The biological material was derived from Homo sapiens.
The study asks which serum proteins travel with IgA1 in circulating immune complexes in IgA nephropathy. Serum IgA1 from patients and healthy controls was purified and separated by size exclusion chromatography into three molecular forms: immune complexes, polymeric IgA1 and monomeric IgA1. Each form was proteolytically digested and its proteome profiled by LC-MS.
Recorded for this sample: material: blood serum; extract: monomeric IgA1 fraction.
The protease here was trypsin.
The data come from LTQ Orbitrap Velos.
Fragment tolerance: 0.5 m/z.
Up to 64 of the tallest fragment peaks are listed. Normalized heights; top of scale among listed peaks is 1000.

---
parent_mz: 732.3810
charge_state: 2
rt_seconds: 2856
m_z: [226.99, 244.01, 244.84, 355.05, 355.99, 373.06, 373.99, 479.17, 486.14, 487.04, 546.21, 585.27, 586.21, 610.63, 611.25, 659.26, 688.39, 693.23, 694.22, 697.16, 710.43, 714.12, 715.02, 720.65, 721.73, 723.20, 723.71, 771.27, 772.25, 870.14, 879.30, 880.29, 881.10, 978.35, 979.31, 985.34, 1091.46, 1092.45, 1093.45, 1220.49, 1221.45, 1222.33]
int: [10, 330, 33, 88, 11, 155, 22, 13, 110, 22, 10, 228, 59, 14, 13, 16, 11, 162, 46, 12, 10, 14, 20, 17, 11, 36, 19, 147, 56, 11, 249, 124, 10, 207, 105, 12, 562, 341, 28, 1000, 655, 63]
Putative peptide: HLEVDVWVIEPQ
Estimated confidence: almost certain, 99%
Chemical formula: C68H102N16O20
Calculated mass: 1462.7456 Da
Mass error: +1.2 ppm
Share of listed intensity explained: 93%
Bond coverage: 6 of 11
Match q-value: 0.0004
Neutral mass: 1462.747 Da
Order not fixed by the main ion series: H1-V4, D5-V6, P11-Q12
What each peak is:
244.01: y2
373.06: y3
486.14: y4
585.27: y5
771.27: y6
479.17: b4
693.23: b6
879.30: b7
978.35: b8
1091.46: b9
1220.49: b10
355.05: y3-H2O
723.20: precursor-H2O++
373.99: y3 M+1
487.04: y4 M+1
586.21: y5 M+1
694.22: b6 M+1
772.25: y6 M+1
880.29: b7 M+1
979.31: b8 M+1
1092.45: b9 M+1
1221.45: b10 M+1